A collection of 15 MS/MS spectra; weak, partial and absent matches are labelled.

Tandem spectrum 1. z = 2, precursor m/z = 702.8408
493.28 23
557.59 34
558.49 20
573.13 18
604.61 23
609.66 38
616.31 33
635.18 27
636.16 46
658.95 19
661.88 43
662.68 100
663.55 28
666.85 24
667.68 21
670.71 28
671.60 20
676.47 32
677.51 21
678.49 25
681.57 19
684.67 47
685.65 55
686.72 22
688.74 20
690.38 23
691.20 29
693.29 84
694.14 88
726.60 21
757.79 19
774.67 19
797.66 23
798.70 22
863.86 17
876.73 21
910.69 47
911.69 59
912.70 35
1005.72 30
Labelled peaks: 676.47: y5, 1005.72: y8 +EAE, 666.85: y11²⁺ +PTE, 693.29: precursor-H2O²⁺, 694.14: precursor-NH3²⁺
Best candidate: APTEEAETELWK as its M+1 isotope (toss-up, 40%) / another sequence or form (toss-up, 60%)

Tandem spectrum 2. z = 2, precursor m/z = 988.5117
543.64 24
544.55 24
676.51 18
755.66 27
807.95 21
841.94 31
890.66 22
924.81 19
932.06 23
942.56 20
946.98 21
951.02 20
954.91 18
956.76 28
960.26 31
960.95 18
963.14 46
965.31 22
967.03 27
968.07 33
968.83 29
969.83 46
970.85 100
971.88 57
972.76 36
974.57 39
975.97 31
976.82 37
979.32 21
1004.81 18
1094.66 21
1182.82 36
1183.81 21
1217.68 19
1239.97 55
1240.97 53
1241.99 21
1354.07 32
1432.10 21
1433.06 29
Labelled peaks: 543.64: y5, 755.66: y7 +PD, 970.85: y9 +SK, 1182.82: y11 +PD, 1239.97: y12 +G, 841.94: y16²⁺, 1004.81: b9, 1432.10: b13, 971.88: y9 iso1, 1183.81: y11 iso1, 1240.97: y12 iso1
Best candidate: YESIELGPDSKPDSPVIK as its M+2 isotope (toss-up, 55%) / another sequence or form (toss-up, 45%)

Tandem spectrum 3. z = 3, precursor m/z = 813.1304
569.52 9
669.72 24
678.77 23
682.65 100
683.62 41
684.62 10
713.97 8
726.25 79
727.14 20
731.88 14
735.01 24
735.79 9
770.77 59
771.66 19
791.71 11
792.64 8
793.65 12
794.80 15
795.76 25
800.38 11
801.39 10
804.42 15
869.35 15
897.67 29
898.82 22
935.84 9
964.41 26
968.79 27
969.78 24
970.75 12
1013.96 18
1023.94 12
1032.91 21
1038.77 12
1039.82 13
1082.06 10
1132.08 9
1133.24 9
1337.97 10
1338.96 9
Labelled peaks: 682.65: y6, 897.67: y8 +SQ, 968.79: y9 +A, 569.52: b5, 1038.77: b9, 678.77: b12²⁺ +SET, 735.01: b13²⁺ +L, 770.77: b14²⁺ +A, 1132.08: b21²⁺, 669.72: b12-H2O²⁺, 726.25: b13-H2O²⁺, 1023.94: b19-H2O²⁺, 793.65: b7-NH3 or y7-NH3, 869.35: b16-H2O²⁺ or y16-H2O²⁺, 1032.91: b19²⁺ or y19-H2O²⁺, 683.62: y6 iso1
Best candidate: LLQDVLQDLSETLASQPIVVVR as its M+1 isotope (very likely, 90%)
Order not shown by the fragments: L1-V5, L6-L9, S10-T12, S15-Q16, P17-V21

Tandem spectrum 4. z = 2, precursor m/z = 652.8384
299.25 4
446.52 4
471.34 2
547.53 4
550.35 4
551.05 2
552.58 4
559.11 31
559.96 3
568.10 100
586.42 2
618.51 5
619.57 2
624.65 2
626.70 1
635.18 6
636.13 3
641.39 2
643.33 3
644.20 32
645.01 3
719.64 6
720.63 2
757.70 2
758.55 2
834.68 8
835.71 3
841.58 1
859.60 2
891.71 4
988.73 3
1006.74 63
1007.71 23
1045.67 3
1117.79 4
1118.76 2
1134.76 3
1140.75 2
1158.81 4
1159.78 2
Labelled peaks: 446.52: y4, 547.53: y5 +T, 618.51: y6 +A, 719.64: y7 +T, 834.68: y8 +D, 891.71: y9 +G, 1006.74: y10 +N[+0.9840], 1134.76: y11 +Q, 568.10: y11²⁺, 299.25: b3 +GLQ, 586.42: b6 +N[+0.9840]GD, 758.55: b8 +TA, 859.60: b9 +T, 1045.67: b11 +SV, 1158.81: b12 +I, 988.73: y10-H2O, 1117.79: y11-NH3, 559.11: y11-H2O²⁺, 841.58: b9-H2O, 1140.75: b12-H2O, 644.20: precursor-H2O²⁺, 619.57: y6 iso1, 720.63: y7 iso1, 835.71: y8 iso1, 1007.71: y10 iso1, 1118.76: y11-NH3 iso1, 1159.78: b12 iso1
Best candidate: GLQN[+0.9840]GDTATSVIK (near certain, 98%)
Order not shown by the fragments: G1-L2, S10-V11

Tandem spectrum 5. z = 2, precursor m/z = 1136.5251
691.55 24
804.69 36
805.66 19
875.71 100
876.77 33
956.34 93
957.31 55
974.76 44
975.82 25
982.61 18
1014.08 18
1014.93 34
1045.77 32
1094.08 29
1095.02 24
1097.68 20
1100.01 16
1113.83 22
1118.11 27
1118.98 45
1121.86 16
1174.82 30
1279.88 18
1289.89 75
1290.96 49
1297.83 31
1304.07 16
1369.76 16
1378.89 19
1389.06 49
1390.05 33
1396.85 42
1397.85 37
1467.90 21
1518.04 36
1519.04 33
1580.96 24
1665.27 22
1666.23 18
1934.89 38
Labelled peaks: 691.55: y6, 804.69: y7 +L, 875.71: y8 +A, 974.76: y9 +V, 1045.77: y10 +A, 1174.82: y11 +E, 1289.89: y12 +D, 1389.06: y13 +V, 1518.04: y14 +E, 982.61: b9, 1097.68: b10 +D, 1297.83: b12 +EA, 1396.85: b13 +V, 1467.90: b14 +A, 1580.96: b15 +L, 1378.89: b13-H2O, 805.66: y7 iso1, 876.77: y8 iso1, 975.82: y9 iso1, 1290.96: y12 iso1, 1390.05: y13 iso1, 1397.85: b13 iso1, 1519.04: y14 iso1
Best candidate: SSDGEMFEVDEAVALESQTVK as its M+1 isotope (near certain, 99%)
Order not shown by the fragments: S1-F7, E16-K21

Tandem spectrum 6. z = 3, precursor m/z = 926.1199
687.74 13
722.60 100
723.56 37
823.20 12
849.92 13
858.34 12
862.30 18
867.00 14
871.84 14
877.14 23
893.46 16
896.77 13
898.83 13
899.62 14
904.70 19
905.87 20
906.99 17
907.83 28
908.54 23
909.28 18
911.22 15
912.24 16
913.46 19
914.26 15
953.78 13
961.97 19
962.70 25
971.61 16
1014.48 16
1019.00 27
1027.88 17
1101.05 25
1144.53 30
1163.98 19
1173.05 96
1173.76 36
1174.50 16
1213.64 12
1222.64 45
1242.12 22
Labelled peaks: 722.60: y6, 687.74: y12²⁺, 907.83: y16²⁺, 1144.53: y21²⁺, 1173.05: y22²⁺ +G, 962.70: b10, 1027.88: b20²⁺, 904.70: y8-H2O, 723.56: y6 iso1
Best candidate: FGQVGSGDVDDHTSPQLISIPGQHQR as its M+1 isotope (long shot, 30%) / FGQVGSGDVDDHTSPQ[+0.9840]LISIPGQHQR (long shot, 20%) / FGQVGSGDVDDHTSPQLISIPGQHQ[+0.9840]R (long shot, 10%) / FGQVGSGDVDDHTSPQLISIPGQ[+0.9840]HQR (long shot, 10%) / another sequence or form (long shot, 30%)

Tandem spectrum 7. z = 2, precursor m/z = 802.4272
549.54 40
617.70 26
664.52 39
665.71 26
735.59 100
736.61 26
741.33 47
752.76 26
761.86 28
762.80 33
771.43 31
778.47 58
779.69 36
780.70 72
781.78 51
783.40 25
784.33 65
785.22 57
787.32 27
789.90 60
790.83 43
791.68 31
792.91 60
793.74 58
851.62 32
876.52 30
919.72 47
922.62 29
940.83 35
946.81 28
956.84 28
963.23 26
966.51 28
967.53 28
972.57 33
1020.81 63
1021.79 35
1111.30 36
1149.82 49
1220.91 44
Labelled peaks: 549.54: y4, 664.52: y5 +D, 735.59: y6 +A, 919.72: y8 +IA, 1020.81: y9 +T, 1149.82: y10 +E, 1220.91: y11 +A, 940.83: b10, 851.62: b9-H2O, 922.62: b10-H2O, 736.61: y6 iso1, 1021.79: y9 iso1
Best candidate: VGVQAETIAADNLFR (near certain, 99%)
Order not shown by the fragments: V1-Q4, I8-A9, N12-R15

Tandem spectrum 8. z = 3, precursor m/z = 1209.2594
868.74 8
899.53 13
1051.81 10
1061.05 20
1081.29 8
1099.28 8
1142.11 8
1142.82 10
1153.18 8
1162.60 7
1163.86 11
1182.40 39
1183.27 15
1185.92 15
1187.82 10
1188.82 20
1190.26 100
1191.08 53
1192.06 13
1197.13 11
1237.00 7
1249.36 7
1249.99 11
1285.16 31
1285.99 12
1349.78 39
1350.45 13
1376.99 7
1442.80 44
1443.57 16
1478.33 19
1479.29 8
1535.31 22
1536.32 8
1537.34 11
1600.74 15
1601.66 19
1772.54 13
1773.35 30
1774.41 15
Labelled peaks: 1237.00: y13, 868.74: y18²⁺, 1061.05: y22²⁺, 1142.11: y23²⁺ +Y, 1249.36: y25²⁺ +VD, 1285.16: y26²⁺ +A, 1600.74: y31²⁺, 1162.60: y12-NH3, 1185.92: b21-H2O²⁺, 1051.81: y11 or y22-H2O²⁺
Best candidate: DYFMNAWEAVDYGLVDGVIDDGKPGLVAPIGEAK as its M+1 isotope (toss-up, 55%) / DYFMN[+0.9840]AWEAVDYGLVDGVIDDGKPGLVAPIGEAK (long shot, 15%) / another sequence or form (long shot, 30%)

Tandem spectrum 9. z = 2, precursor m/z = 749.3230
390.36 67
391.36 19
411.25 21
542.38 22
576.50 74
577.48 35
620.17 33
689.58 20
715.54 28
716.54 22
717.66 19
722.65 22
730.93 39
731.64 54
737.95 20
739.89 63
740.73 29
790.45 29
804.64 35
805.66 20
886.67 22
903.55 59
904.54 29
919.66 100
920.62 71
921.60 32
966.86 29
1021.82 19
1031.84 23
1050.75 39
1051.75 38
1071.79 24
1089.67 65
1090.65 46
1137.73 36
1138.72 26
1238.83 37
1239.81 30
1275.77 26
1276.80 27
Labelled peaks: 390.36: y3 +WGK, 576.50: y4 +W, 689.58: y5 +L, 804.64: y6 +D, 919.66: y7 +D, 1050.75: y8 +M, 1137.73: y9 +S, 1238.83: y10 +T, 620.17: y10²⁺, 790.45: b7-H2O, 903.55: b8-H2O, 1089.67: b9-H2O, 1275.77: b10-H2O, 739.89: precursor-H2O²⁺, 391.36: y3 iso1, 577.48: y4 iso1, 805.66: y6 iso1, 904.54: b8-H2O iso1, 920.62: y7 iso1, 1090.65: b9-H2O iso1, 1138.72: y9 iso1, 1239.81: y10 iso1
Best candidate: EETSMDDLWWGK as its M+1 isotope (near certain, 99%)
Order not shown by the fragments: W10-K12

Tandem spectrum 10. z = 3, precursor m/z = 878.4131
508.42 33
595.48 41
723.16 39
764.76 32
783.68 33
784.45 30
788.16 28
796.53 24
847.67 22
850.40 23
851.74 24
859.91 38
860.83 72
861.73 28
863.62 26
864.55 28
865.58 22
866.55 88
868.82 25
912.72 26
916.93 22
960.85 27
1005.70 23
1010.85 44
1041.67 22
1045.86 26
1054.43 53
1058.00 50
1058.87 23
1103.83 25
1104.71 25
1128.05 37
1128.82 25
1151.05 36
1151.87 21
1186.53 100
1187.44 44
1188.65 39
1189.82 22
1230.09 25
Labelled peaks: 508.42: y3 +FWR, 595.48: y4 +S, 783.68: y6 +ST, 912.72: y7 +E, 1041.67: y8 +E, 1188.65: y9 +F, 723.16: b16²⁺, 796.53: b17²⁺ +F, 860.83: b18²⁺ +E, 1010.85: b21-H2O²⁺, 1054.43: b22-H2O²⁺, 1189.82: y9 iso1
Best candidate: LDSSLASGDASAAANLFEESTSFWR as its M+1 isotope (very likely, 90%)
Order not shown by the fragments: L1-L16, S20-T21, F23-R25

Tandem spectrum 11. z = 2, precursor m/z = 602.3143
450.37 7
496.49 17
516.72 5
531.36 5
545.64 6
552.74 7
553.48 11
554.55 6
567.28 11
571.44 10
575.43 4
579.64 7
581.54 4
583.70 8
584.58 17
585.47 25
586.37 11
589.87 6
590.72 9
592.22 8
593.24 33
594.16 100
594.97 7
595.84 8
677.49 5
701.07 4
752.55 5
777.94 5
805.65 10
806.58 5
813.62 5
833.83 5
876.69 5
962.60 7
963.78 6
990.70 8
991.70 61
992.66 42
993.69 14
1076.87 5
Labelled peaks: 450.37: y4, 677.49: y6 +NI, 805.65: y7 +Q, 876.69: y8 +A, 991.70: y9 +N[+0.9840], 496.49: y9²⁺, 813.62: a8, 593.24: precursor-H2O²⁺, 806.58: y7 iso1, 992.66: y9 iso1
Best candidate: VIN[+0.9840]AQNISESK (likely, 80%) / VINAQ[+0.9840]NISESK (long shot, 10%)

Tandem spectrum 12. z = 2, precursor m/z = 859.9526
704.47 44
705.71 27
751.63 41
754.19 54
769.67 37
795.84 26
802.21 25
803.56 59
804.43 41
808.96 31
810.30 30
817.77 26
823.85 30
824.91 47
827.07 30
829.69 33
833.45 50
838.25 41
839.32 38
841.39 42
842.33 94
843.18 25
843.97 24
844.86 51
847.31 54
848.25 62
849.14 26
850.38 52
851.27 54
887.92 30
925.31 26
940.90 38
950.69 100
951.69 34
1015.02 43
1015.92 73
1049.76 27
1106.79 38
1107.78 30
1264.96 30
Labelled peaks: 704.47: y7, 803.56: y8 +V, 950.69: y9 +F, 1049.76: y10 +V, 1106.79: y11 +G, 1264.96: y13 +GT, 754.19: y15²⁺ +IE, 769.67: b8, 751.63: b8-H2O, 851.27: precursor-H2O²⁺, 951.69: y9 iso1, 1107.78: y11 iso1
Best candidate: LVIEGTGVFVDQEGAGK (very likely, 90%)
Order not shown by the fragments: L1-V2, I3-E4, G5-T6, D11-K17

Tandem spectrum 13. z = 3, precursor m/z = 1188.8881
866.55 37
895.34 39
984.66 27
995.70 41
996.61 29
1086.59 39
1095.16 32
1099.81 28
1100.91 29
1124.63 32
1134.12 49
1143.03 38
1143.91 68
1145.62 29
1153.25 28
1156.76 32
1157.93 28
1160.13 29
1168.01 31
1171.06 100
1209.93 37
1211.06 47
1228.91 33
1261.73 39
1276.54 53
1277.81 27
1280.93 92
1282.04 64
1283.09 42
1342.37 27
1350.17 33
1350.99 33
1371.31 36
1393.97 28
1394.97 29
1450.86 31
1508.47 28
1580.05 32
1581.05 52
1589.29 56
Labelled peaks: 866.55: y8, 995.70: y9 +E, 1209.93: y11 +TL, 1280.93: y12 +A, 1393.97: y13 +L, 1580.05: y14 +W, 1086.59: b21²⁺, 1350.17: b26²⁺, 1589.29: b30²⁺, 984.66: b20-H2O²⁺, 996.61: y9 iso1, 1282.04: y12 iso1, 1394.97: y13 iso1
Best candidate: TDLTGGEGHFTAEQ[+0.9840]GADTPVWLATLEAEDYPSGK (toss-up, 45%) / TDLTGGEGHFTAEQGADTPVWLATLEAEDYPSGK as its M+1 isotope (long shot, 15%) / another sequence or form (toss-up, 40%)

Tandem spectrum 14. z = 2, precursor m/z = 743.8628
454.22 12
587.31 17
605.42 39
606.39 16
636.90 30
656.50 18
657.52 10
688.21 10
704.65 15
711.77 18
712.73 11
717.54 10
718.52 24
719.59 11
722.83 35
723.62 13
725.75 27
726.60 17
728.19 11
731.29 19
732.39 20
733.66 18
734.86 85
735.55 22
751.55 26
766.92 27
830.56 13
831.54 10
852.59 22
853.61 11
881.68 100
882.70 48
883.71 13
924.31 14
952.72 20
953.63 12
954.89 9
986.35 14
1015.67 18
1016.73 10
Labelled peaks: none
Best candidate: no confident match

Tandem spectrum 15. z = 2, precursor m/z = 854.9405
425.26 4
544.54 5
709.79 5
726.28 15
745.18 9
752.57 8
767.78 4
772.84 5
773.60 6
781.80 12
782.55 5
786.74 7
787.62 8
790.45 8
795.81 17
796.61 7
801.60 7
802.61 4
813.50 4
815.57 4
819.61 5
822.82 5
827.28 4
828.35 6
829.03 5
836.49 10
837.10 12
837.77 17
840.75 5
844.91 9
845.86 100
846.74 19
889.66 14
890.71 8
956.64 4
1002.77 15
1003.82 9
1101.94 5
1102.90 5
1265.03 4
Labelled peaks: 752.57: y6, 889.66: y7 +H, 1002.77: y8 +L, 1101.94: y9 +V, 1265.03: y10 +Y, 726.28: y12²⁺ +GE, 819.61: b7, 956.64: b8 +H, 801.60: b7-H2O, 845.86: precursor-H2O²⁺, 890.71: y7 iso1, 1003.82: y8 iso1
Best candidate: EKGEYVLHNYTQVK as its M+1 isotope (near certain, 99%)
Order not shown by the fragments: E1-K2, G3-E4, N9-K14

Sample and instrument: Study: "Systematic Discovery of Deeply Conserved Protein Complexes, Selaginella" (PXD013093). Sample from Selaginella moellendorffii. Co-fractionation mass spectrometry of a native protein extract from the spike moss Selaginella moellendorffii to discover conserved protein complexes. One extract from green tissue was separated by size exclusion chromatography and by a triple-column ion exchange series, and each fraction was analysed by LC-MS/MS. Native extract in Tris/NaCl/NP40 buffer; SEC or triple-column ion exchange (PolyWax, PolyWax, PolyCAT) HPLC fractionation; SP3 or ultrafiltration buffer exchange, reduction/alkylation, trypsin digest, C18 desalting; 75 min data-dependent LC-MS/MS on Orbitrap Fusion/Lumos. Proteins were subjected to digestion with trypsin. Note that the instrument was Orbitrap Fusion Lumos. The fragment scans are low resolution (about ±0.5 m/z).